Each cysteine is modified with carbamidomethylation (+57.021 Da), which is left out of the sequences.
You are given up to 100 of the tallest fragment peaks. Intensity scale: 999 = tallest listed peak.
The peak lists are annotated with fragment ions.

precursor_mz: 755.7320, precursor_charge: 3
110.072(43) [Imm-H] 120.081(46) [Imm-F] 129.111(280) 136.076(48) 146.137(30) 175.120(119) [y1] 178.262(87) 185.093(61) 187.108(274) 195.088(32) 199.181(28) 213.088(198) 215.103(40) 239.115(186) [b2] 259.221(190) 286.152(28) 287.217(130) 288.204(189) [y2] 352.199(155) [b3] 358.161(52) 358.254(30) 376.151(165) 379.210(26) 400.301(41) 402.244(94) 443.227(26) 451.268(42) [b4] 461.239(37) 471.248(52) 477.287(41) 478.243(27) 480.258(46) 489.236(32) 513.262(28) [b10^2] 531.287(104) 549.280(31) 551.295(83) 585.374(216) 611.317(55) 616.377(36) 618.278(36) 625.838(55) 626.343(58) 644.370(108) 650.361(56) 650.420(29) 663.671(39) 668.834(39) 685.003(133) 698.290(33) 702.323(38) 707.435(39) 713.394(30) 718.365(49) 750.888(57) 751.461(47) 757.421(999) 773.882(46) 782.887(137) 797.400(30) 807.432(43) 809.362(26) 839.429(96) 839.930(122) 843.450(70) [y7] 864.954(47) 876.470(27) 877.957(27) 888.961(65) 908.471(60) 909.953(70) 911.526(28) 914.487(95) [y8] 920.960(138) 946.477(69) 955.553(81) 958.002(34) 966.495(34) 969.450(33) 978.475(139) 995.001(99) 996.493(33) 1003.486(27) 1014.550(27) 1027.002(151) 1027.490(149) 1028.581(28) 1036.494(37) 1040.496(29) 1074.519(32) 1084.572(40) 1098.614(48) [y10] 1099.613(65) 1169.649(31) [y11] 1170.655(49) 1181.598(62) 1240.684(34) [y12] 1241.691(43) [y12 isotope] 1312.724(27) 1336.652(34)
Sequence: THLVSPTM(+15.99)AAAAAIAGHFVDIR (confidence 0.90)
Calculated monoisotopic mass: 2264.1736 Da
Bonds covered: 10 of 21
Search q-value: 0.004
Measured neutral mass: 2264.174 Da
Order not shown by the fragments: T1-H2, S5-A10, A13-I14, G16-D20

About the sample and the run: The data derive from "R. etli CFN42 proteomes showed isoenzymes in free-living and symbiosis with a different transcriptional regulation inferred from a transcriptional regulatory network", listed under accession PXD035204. Sample: Rhizobium etli CFN 42. Experimental condition: strain: CFN42; material: free-living cells; setting: free-living culture; time: 6 h growth; medium: minimal medium with ammonium chloride and succinate. Proteins were proteolysed with trypsin. Fragmentation by HCD; spectra measured on LTQ.